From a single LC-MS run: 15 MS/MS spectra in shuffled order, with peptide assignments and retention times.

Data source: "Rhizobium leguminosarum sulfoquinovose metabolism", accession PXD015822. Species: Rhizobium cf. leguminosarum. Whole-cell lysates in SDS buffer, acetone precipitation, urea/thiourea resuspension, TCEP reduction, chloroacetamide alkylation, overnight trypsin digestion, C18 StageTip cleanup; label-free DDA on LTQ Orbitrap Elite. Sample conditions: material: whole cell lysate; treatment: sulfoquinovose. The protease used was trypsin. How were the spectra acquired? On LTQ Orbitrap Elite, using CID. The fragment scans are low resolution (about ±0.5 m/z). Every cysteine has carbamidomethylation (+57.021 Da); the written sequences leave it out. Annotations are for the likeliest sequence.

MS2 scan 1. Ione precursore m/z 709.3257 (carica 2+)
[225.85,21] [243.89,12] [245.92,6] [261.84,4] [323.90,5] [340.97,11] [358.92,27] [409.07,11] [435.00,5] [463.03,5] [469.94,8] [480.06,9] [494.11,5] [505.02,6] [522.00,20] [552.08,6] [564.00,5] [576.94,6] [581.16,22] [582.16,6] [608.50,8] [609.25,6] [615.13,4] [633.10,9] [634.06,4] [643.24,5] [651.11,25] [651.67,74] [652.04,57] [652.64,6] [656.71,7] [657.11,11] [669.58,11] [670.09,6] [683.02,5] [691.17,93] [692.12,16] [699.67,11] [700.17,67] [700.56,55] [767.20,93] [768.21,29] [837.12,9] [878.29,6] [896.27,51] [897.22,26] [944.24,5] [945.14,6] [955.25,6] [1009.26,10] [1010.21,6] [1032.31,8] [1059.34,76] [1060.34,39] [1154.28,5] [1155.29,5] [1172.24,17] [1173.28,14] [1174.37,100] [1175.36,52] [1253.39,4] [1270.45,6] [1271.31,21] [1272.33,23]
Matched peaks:
y(2): 245.92
y(3): 409.07
y(4): 480.06
y(5): 581.16
y(7): 767.20
y(8): 896.27
y(9): 1059.34
y(10): 1174.37
y(11)^2: 651.67
b(2): 243.89
b(3): 358.92
b(4): 522.00
b(5): 651.11
b(7): 837.12
b(9): 1009.26
b(10): 1172.24
b(11): 1271.31
y(4)-NH3: 463.03
y(8)-H2O: 878.29
b(2)-H2O: 225.85
b(3)-H2O: 340.97
b(4)-NH3: 505.02
b(5)-H2O: 633.10
b(10)-H2O: 1154.28
b(11)-H2O: 1253.39
a(4): 494.11
prec-H2O^2: 700.17
y(5) iso1: 582.16
y(7) iso1: 768.21
y(8) iso1: 897.22
b(9) iso1: 1010.21
y(9) iso1: 1060.34
b(10) iso1: 1173.28
y(10) iso1: 1175.36
Best match: DKDYEGETAYVK
Assignment confidence: 99%
Competing matches: none close
Retention time: 25.6 min

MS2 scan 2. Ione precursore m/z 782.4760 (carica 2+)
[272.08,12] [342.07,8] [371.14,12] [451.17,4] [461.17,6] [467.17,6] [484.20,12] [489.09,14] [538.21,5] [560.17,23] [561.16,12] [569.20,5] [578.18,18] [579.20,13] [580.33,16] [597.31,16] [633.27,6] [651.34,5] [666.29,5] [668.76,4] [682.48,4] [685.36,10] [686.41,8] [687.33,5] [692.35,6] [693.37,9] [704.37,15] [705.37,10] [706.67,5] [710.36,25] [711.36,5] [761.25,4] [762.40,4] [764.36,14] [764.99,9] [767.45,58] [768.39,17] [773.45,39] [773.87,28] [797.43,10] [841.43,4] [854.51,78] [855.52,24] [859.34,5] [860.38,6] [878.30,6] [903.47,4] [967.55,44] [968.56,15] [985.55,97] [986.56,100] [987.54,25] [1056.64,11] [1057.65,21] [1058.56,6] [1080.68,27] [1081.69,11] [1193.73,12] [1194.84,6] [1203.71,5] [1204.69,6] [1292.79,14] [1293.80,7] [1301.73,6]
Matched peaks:
y(2): 272.08
y(7): 767.45
y(8): 854.51
y(9): 967.55
y(10): 1080.68
b(5): 597.31
b(6): 710.36
b(7): 797.43
b(12): 1292.79
b(4)-NH3: 467.17
b(5)-NH3: 580.33
b(6)-H2O: 692.35
b(6)-NH3: 693.37
a(6): 682.48
b(3) or y(3): 371.14
b(4) or y(4): 484.20
y(11) or b(11): 1193.73
prec-H2O^2: 773.45
b(6) iso1: 711.36
y(7) iso1: 768.39
y(8) iso1: 855.52
y(9) iso1: 968.56
y(10) iso1: 1081.69
b(12) iso1: 1293.80
Best match: QELLLLSPSVLVPR
Assignment confidence: 99%
Competing matches: none close
Retention time: 101.8 min

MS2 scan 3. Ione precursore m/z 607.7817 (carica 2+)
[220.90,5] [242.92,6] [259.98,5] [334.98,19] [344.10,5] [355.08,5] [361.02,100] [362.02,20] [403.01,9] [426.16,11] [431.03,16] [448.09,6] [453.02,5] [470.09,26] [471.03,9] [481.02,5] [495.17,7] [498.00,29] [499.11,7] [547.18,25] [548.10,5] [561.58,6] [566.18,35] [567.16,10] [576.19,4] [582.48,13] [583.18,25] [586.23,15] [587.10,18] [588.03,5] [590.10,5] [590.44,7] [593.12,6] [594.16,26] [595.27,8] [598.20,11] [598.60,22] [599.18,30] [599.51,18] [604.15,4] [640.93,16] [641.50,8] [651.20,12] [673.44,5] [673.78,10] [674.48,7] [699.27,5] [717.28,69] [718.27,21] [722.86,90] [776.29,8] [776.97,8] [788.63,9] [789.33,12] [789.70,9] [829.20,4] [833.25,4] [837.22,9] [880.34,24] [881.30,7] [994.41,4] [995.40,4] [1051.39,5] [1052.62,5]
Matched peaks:
y(2): 361.02
y(4): 547.18
y(5): 604.15
y(6): 717.28
y(7): 880.34
y(8): 994.41
y(9): 1051.39
b(2): 220.90
b(3): 334.98
b(4): 498.00
y(2)-NH3: 344.10
y(6)-H2O: 699.27
b(4)-NH3: 481.02
b(5)-H2O: 593.12
b(5)-NH3: 594.16
b(6)-NH3: 651.20
b(8)-NH3: 837.22
a(4): 470.09
a(5): 583.18
prec-H2O^2: 598.60
y(2) iso1: 362.02
b(4) iso1: 499.11
y(4) iso1: 548.10
b(5)-NH3 iso1: 595.27
y(6) iso1: 718.27
y(7) iso1: 881.30
Best match: YGNYIGGEWR
Assignment confidence: 99%
Competing matches: none close
Retention time: 47.3 min

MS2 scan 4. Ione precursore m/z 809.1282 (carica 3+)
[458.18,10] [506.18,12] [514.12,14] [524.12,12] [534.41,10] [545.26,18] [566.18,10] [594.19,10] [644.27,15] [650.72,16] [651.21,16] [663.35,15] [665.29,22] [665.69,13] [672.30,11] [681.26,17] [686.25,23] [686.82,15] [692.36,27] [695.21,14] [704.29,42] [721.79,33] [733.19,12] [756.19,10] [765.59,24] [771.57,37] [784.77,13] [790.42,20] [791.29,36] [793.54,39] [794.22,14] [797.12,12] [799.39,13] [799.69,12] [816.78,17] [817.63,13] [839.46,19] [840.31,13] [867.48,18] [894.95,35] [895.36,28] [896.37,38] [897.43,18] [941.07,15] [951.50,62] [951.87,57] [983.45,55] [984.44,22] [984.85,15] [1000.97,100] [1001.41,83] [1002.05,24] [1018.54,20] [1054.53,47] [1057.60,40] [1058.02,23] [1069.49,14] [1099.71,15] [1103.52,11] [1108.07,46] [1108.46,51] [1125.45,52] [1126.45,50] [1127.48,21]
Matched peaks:
y(4): 458.18
y(5): 545.26
y(6): 692.36
y(7): 839.46
y(8): 896.37
y(9): 983.45
y(10): 1054.53
y(11): 1125.45
y(14)^2: 704.29
y(17)^2: 816.78
y(18)^2: 894.95
y(19)^2: 951.50
y(20)^2: 1000.97
y(21)^2: 1057.60
y(22)^2: 1108.46
y(23)^3: 771.57
b(7): 793.54
b(10): 1018.54
b(14)^2: 686.25
b(15)^2: 721.79
b(18)^2: 867.48
b(19)^2: 941.07
b(22)^2: 1069.49
y(7) iso1: 840.31
y(8) iso1: 897.43
Best match: LPTIVIRPGAPNAAASGFFSGILR
Assignment confidence: 99%
Competing matches: none close
Retention time: 97.7 min

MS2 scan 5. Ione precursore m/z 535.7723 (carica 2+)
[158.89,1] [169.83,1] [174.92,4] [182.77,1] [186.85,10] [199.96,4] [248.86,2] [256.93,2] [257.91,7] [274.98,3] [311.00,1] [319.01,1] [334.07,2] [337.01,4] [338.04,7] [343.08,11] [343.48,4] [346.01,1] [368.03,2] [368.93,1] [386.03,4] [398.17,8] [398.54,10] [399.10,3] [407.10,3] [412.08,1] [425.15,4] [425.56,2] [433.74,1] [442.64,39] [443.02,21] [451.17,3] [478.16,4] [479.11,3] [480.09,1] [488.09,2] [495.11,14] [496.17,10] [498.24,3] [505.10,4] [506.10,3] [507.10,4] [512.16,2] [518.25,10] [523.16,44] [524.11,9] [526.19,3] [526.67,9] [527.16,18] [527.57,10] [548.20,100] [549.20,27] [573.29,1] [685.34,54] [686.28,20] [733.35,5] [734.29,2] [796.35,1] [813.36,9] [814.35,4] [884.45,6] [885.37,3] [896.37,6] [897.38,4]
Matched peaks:
y(1): 174.92
y(2): 338.04
y(3): 451.17
y(4): 548.20
y(5): 685.34
y(5)^2: 343.08
y(6): 813.36
y(7): 884.45
y(7)^2: 442.64
b(2): 186.85
b(3): 257.91
b(4): 386.03
b(5): 523.16
b(7): 733.35
b(8): 896.37
b(4)-H2O: 368.03
b(5)-H2O: 505.10
prec-H2O^2: 526.67
b(5) iso1: 524.11
y(4) iso1: 549.20
y(5) iso1: 686.28
b(7) iso1: 734.29
y(6) iso1: 814.35
y(7) iso1: 885.37
b(8) iso1: 897.38
Best match: GEAQHPLYR
Assignment confidence: 99%
Competing matches: none close
Retention time: 18.8 min

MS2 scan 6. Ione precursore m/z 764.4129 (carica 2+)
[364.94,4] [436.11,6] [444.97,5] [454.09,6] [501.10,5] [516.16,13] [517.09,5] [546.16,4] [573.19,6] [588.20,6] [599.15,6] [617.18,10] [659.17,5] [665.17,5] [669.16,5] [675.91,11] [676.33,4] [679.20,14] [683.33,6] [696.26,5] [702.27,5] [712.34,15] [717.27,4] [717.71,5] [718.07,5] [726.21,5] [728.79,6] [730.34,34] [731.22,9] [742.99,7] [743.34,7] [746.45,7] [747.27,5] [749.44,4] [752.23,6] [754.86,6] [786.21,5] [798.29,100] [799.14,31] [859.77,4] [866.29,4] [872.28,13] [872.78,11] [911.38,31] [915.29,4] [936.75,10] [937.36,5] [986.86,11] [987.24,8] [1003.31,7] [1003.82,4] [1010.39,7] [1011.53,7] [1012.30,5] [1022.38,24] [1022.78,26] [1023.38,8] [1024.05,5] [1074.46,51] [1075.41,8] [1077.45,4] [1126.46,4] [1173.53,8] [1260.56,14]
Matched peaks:
y(4): 501.10
y(5): 588.20
y(7): 798.29
y(8): 911.38
y(9): 1074.46
y(10): 1173.53
y(11): 1260.56
y(13)^2: 728.79
b(5): 454.09
b(6): 617.18
b(7): 730.34
y(6)-H2O: 683.33
b(5)-H2O: 436.11
b(6)-H2O: 599.15
b(7)-H2O: 712.34
b(7) iso1: 731.22
y(7) iso1: 799.14
y(9) iso1: 1075.41
Best match: APVSVYIPISNPDR
Assignment confidence: 99%
Competing matches: none close
Retention time: 67.6 min

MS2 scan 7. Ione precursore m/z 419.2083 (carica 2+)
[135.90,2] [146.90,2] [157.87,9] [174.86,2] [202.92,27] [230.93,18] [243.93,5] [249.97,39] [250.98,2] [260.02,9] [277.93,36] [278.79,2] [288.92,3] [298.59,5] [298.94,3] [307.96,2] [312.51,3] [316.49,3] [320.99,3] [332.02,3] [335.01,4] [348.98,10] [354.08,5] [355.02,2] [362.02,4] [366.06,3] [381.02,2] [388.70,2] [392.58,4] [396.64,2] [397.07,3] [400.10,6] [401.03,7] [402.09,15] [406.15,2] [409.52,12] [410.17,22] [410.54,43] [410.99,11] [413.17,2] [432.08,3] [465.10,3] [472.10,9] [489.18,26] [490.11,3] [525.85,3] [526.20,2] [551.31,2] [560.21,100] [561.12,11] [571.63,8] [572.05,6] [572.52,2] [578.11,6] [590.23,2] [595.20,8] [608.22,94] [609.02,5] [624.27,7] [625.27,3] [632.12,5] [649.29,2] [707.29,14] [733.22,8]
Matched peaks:
y(1): 146.90
y(4): 432.08
y(5): 489.18
y(6): 560.21
b(2): 277.93
b(3): 348.98
b(4): 406.15
b(6): 578.11
y(5)-NH3: 472.10
b(3)-NH3: 332.02
a(2): 249.97
a(3): 320.99
b(2)-H2O or y(2): 260.02
prec-H2O^2: 410.54
imm Y: 135.90
y(5) iso1: 490.11
Best match: NYAGGDIK
Assignment confidence: 98%
Competing matches: none close
Retention time: 19.5 min

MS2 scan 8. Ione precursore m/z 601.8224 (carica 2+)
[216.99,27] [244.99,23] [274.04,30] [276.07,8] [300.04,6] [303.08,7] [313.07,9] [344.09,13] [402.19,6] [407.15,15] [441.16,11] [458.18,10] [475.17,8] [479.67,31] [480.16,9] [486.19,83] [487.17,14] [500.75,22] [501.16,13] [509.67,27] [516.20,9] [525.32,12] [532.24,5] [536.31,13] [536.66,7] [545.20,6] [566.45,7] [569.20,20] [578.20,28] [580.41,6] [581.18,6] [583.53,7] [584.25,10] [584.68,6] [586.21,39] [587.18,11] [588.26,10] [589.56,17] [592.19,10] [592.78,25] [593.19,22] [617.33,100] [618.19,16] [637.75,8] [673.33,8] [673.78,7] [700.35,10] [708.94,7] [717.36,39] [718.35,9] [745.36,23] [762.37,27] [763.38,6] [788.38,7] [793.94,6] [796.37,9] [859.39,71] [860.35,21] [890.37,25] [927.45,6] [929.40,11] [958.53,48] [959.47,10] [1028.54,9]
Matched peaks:
y(2): 276.07
y(3): 407.15
y(5): 617.33
y(6): 745.36
y(7): 859.39
y(8): 958.53
y(8)^2: 479.67
y(9)^2: 536.31
b(2): 244.99
b(3): 344.09
b(4): 458.18
b(5): 586.21
b(7): 796.37
b(8): 927.45
b(9): 1028.54
b(4)-NH3: 441.16
b(5)-NH3: 569.20
a(2): 216.99
prec-H2O^2: 592.78
b(5) iso1: 587.18
y(5) iso1: 618.19
y(7) iso1: 860.35
y(8) iso1: 959.47
Best match: MLVNQPIMTR
Assignment confidence: 99%
Competing matches: none close
Retention time: 47.5 min

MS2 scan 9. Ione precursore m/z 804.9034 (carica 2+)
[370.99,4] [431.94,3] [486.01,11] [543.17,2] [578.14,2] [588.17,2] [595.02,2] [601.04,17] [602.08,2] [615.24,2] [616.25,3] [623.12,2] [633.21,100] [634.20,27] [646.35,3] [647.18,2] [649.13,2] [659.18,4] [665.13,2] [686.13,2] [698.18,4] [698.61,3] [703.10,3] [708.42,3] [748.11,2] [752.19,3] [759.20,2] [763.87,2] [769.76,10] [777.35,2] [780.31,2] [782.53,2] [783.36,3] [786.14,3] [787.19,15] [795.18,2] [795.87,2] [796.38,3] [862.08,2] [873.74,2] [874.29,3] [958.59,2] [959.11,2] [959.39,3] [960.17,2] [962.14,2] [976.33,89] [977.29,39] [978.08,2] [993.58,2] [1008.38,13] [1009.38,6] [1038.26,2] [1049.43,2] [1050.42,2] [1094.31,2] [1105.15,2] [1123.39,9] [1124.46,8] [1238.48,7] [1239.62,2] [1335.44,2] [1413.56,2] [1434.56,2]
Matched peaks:
y(5): 633.21
y(8): 1008.38
y(9): 1123.39
y(10): 1238.48
b(3): 370.99
b(4): 486.01
b(5): 601.04
b(6): 748.11
b(8): 976.33
y(5)-NH3: 616.25
b(8)-NH3: 959.39
prec-H2O^2: 795.87
b(5) iso1: 602.08
y(5) iso1: 634.20
b(8) iso1: 977.29
y(8) iso1: 1009.38
y(10) iso1: 1239.62
Best match: RVDDDFLDPLTFR
Assignment confidence: 99%
Competing matches: none close
Retention time: 83.1 min

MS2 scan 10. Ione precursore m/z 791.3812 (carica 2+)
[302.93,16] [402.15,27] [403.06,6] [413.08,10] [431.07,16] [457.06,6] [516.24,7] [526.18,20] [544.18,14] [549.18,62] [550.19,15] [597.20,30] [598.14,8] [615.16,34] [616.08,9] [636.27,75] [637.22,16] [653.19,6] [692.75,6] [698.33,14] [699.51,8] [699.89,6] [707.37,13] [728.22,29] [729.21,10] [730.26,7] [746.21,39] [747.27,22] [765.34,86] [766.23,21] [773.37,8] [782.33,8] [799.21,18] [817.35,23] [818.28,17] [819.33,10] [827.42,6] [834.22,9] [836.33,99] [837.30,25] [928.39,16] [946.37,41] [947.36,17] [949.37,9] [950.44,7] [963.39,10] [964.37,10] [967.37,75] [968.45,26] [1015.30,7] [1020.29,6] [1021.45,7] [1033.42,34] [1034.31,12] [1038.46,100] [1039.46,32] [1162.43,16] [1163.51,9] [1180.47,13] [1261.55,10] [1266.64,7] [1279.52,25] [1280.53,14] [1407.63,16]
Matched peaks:
y(3): 402.15
y(4): 549.18
y(5): 636.27
y(6): 765.34
y(7): 836.33
y(8): 967.37
y(9): 1038.46
y(11): 1266.64
y(12)^2: 698.33
b(4): 431.07
b(5): 544.18
b(6): 615.16
b(7): 746.21
b(8): 817.35
b(9): 946.37
b(10): 1033.42
b(11): 1180.47
b(12): 1279.52
b(13): 1407.63
y(8)-H2O: 949.37
y(9)-H2O: 1020.29
y(9)-NH3: 1021.45
b(4)-H2O: 413.08
b(5)-H2O: 526.18
b(6)-H2O: 597.20
b(7)-H2O: 728.22
b(8)-H2O: 799.21
b(9)-H2O: 928.39
b(10)-H2O: 1015.30
b(11)-H2O: 1162.43
b(12)-H2O: 1261.55
a(5): 516.24
prec-H2O^2: 782.33
y(4) iso1: 550.19
b(6)-H2O iso1: 598.14
b(6) iso1: 616.08
y(5) iso1: 637.22
b(7)-H2O iso1: 729.21
y(6) iso1: 766.23
y(7) iso1: 837.30
b(9) iso1: 947.36
y(8) iso1: 968.45
b(10) iso1: 1034.31
y(9) iso1: 1039.46
b(11)-H2O iso1: 1163.51
b(12) iso1: 1280.53
Best match: SVEDIAMAESFVQR
Assignment confidence: 99%
Competing matches: none close
Retention time: 77.6 min

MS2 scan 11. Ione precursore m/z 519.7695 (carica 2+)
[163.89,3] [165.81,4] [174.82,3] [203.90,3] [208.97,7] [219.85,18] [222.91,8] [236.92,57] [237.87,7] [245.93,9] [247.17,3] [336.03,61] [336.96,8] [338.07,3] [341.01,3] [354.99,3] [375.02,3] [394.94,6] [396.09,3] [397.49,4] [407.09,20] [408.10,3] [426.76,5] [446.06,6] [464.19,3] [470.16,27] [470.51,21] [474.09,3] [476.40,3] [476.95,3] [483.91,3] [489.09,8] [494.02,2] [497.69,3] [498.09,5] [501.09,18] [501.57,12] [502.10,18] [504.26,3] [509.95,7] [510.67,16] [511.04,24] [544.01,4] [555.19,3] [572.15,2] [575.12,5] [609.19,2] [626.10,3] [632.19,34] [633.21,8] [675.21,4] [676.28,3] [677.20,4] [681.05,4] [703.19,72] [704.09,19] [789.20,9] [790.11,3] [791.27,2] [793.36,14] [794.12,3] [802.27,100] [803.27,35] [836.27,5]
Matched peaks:
y(2): 245.93
y(3): 375.02
y(4): 446.06
y(6): 632.19
y(7): 703.19
y(8): 802.27
y(9)^2: 470.16
b(2): 236.92
b(3): 336.03
b(4): 407.09
b(5): 464.19
b(8): 793.36
a(2): 208.97
a(9): 836.27
prec-H2O^2: 510.67
b(4) iso1: 408.10
y(6) iso1: 633.21
y(7) iso1: 704.09
y(8) iso1: 803.27
Best match: VHVAGEAEAR
Assignment confidence: 99%
Competing matches: none close
Retention time: 17.6 min

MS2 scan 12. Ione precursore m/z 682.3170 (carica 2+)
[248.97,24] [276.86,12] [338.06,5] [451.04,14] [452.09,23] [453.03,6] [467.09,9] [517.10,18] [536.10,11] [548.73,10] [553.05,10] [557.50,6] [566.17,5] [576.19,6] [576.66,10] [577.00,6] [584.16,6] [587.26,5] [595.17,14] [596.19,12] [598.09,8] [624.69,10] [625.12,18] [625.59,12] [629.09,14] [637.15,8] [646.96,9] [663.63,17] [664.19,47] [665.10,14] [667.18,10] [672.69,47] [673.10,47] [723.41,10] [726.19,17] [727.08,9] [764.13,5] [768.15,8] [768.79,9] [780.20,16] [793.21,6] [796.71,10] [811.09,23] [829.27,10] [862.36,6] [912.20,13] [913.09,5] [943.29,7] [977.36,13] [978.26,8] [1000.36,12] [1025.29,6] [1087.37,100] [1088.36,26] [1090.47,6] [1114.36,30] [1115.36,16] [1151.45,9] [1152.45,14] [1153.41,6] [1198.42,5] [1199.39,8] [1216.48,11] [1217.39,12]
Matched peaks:
y(4): 536.10
y(5): 667.18
y(6): 780.20
y(7): 943.29
y(8): 1000.36
y(9): 1087.37
b(2): 276.86
b(5): 584.16
b(10): 1217.39
b(5)-H2O: 566.17
b(10)-H2O: 1199.39
a(2): 248.97
prec-H2O^2: 673.10
Best match: YISGYLMMEEK
Assignment confidence: 99%
Competing matches: none close
Retention time: 61.9 min

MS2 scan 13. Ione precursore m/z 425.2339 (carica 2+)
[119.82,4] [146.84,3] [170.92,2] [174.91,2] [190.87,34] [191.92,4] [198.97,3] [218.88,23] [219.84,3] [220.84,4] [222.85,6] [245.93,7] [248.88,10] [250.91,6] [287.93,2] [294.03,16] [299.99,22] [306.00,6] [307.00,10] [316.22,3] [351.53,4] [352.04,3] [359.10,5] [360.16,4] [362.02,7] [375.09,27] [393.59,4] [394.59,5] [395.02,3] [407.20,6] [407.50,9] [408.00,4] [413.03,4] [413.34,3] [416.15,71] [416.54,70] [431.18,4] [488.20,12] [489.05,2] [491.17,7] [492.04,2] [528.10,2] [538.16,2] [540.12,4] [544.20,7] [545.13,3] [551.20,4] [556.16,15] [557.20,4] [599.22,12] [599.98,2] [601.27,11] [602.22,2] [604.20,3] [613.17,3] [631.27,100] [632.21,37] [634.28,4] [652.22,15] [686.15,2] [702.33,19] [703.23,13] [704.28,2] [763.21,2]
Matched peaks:
y(2): 294.03
y(3): 431.18
y(4): 544.20
y(5): 631.27
y(6): 702.33
b(2): 218.88
b(3): 306.00
b(5): 556.16
y(5)-H2O: 613.17
b(3)-H2O: 287.93
b(5)-H2O: 538.16
a(2): 190.87
prec-H2O^2: 416.15
y(4) iso1: 545.13
b(5) iso1: 557.20
y(5) iso1: 632.21
Best match: FASLHFK
Assignment confidence: 99%
Competing matches: none close
Retention time: 31.7 min

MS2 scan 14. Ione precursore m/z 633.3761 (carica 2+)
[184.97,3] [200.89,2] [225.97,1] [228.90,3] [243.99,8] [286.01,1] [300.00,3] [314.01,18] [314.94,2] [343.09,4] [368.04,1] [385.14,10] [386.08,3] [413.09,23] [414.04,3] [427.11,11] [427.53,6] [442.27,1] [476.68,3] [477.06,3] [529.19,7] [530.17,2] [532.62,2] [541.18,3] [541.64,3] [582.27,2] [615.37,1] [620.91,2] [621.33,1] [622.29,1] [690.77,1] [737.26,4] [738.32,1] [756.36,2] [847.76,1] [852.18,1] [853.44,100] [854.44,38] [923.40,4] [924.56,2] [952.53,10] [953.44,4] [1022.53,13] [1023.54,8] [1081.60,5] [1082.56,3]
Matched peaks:
y(2): 243.99
y(3): 343.09
y(5): 529.19
y(8): 853.44
y(8)^2: 427.11
y(9): 952.53
y(9)^2: 476.68
y(10): 1081.60
y(10)^2: 541.18
b(2): 184.97
b(3): 314.01
b(4): 413.09
b(7): 737.26
b(9): 923.40
b(10): 1022.53
a(4): 385.14
b(4) iso1: 414.04
y(5) iso1: 530.17
y(8) iso1: 854.44
b(9) iso1: 924.56
y(9) iso1: 953.44
b(10) iso1: 1023.54
y(10) iso1: 1082.56
Best match: LAEVPQVSVVPK
Assignment confidence: 99%
Competing matches: none close
Retention time: 56.6 min

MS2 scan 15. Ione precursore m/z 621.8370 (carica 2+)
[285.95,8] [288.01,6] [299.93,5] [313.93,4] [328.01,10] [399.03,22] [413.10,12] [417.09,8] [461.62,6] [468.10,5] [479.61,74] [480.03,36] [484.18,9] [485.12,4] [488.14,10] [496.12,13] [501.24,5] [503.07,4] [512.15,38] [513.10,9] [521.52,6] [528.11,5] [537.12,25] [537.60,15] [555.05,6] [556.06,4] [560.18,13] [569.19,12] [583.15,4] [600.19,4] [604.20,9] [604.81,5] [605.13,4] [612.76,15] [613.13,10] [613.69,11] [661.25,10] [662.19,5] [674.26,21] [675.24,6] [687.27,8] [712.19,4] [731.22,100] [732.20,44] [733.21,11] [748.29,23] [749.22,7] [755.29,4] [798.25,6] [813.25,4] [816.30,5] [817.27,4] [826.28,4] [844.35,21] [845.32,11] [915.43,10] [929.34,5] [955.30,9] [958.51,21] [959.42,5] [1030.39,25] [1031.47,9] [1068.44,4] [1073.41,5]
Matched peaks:
y(2): 288.01
y(3): 417.09
y(4): 488.14
y(6): 674.26
y(7): 731.22
y(8): 844.35
y(9): 915.43
y(10): 1030.39
b(3): 328.01
b(4): 399.03
b(5): 512.15
b(6): 569.19
b(8): 755.29
b(10): 955.30
b(11): 1068.44
y(5)-NH3: 600.19
a(5): 484.18
prec-H2O^2: 612.76
b(5) iso1: 513.10
y(6) iso1: 675.24
y(7) iso1: 732.20
y(8) iso1: 845.32
y(10) iso1: 1031.47
Best match: LVDAIGGEAEIR
Assignment confidence: 99%
Competing matches: none close
Retention time: 48.7 min